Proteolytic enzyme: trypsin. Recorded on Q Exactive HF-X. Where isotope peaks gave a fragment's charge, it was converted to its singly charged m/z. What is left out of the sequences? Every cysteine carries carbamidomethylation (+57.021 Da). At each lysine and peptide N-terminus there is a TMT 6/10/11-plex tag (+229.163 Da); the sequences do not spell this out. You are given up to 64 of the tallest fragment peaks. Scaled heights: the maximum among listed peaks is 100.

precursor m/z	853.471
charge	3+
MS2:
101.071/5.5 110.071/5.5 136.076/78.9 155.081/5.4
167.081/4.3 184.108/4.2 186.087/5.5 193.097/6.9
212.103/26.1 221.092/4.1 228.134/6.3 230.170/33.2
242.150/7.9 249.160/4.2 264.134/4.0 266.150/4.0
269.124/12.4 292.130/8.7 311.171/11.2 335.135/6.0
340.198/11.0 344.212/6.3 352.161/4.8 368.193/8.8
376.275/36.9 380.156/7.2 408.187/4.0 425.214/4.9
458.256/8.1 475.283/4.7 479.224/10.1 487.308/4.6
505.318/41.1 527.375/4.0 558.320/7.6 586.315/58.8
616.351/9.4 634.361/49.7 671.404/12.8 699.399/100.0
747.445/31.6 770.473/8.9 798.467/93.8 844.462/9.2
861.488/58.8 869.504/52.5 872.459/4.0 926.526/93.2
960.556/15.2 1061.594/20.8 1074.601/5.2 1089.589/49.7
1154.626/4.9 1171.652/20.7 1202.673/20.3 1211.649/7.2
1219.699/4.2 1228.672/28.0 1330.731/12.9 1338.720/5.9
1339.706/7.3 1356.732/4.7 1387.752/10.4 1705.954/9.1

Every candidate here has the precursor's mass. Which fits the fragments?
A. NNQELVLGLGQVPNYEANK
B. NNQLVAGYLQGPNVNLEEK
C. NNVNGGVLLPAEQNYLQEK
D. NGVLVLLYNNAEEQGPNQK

It is B, NNQLVAGYLQGPNVNLEEK. Matched ions (b and y): 5 for A, 21 for B, 4 for C and 2 for D.

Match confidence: 0.99
Interpreted peaks:
699.399 → b4
798.467 → b5
926.526 → b7
136.076 → imm Y
586.315 → b3
861.488 → y5
869.504 → b6
634.361 → y3
1089.589 → b8
505.318 → y2
376.275 → y1
230.170 → intact tag
747.445 → y4
1228.672 → y9
212.103 → int(PN)
1061.594 → a8
1171.652 → y8
1202.673 → b9
960.556 → y6
1330.731 → b10
671.404 → a4
269.124 → int(GPN)
311.171 → int(PNV)
1387.752 → b11
616.351 → y3-H2O
844.462 → y5-NH3
770.473 → a5
368.193 → int(GPNV)
292.130 → int(AGY)
458.256 → b2
242.150 → int(QL)
558.320 → a3
1339.706 → y10-NH3
1211.649 → y9-NH3
193.097 → int(GY-CO)
344.212 → b1
228.134 → int(NL)
1338.720 → y10-H2O
186.087 → int(QG)
101.071 → imm Q
155.081 → int(GP)
1074.601 → y7
425.214 → int(PNVN)
1154.626 → y8-NH3
1356.732 → y10
487.308 → y2-H2O
184.108 → int(PN-CO)
221.092 → int(GY)
872.459 → y14-NH3^2+